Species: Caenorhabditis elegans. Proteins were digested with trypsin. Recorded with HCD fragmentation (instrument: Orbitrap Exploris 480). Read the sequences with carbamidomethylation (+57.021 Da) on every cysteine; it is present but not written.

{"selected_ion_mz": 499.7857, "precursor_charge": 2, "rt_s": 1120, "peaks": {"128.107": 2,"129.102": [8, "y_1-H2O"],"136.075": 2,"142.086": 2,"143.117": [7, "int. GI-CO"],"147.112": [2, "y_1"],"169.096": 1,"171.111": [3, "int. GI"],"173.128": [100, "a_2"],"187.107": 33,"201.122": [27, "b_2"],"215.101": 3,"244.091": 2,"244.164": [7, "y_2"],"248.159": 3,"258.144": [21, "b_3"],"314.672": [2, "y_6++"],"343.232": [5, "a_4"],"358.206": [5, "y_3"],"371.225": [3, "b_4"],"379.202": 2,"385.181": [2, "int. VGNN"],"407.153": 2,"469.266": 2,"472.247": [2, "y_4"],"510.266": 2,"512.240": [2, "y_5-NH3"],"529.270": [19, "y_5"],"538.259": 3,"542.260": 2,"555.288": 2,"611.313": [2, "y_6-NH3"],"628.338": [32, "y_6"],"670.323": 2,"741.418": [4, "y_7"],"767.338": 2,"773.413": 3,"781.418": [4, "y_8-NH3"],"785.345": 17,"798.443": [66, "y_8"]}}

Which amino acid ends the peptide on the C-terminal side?
K (lysine).

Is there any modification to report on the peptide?
Nope.

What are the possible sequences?
TVGIVGNNPK - 99%

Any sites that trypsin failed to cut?
No, none.